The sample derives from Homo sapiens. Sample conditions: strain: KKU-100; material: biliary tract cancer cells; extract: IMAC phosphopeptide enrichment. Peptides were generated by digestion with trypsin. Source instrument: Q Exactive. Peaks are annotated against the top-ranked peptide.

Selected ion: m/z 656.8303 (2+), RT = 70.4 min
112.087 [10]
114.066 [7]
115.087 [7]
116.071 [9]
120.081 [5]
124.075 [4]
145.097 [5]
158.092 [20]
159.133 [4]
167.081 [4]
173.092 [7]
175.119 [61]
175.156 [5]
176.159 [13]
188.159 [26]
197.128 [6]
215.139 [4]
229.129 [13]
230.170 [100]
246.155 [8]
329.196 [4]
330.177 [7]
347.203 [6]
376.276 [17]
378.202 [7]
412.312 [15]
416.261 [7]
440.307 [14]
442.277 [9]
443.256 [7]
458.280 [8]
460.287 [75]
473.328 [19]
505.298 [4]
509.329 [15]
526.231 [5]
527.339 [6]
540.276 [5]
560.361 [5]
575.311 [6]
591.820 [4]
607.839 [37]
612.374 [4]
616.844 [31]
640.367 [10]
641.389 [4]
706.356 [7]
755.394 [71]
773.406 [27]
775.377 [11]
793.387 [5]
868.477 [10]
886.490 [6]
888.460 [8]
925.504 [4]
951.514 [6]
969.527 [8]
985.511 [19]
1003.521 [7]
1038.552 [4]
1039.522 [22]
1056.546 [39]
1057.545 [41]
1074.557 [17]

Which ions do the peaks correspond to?
175.12: y1 +R | 246.16: y2 +A | 347.20: y3 +T | 460.29: y4 +L | 575.31: y5 +D | 706.36: y6 +M | 440.31: b2 +(tmt)-PL | 158.09: y1-NH3 | 229.13: y2-NH3 | 329.20: y3-H2O | 330.18: y3-NH3 | 442.28: y4-H2O | 443.26: y4-NH3 | 775.38: y7-H3PO4 | 888.46: y8-H3PO4 | 509.33: b3-H3PO4 | 640.37: b4-H3PO4 | 755.39: b5-H3PO4 | 868.48: b6-H3PO4 | 969.53: b7-H3PO4 | 412.31: a2 | 607.84: precursor-H3PO4 2+ | 145.10: internal-TA-CO | 173.09: internal-TA | 197.13: internal-LT-H2O | 215.14: internal-LT | 112.09: imm. R-NH3 | 230.17: whole tag

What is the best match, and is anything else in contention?
(tmt)-PLS(ph)MDLTAR (confidence 0.99)

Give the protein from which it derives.
Uncharacterized protein KIAA1671 (KIAA1671, Q9BY89), residues 282 to 290.

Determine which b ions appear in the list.
b2.

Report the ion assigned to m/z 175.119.
m/z 175.119 is identified as y1, representing the last residue (R), charge 1+.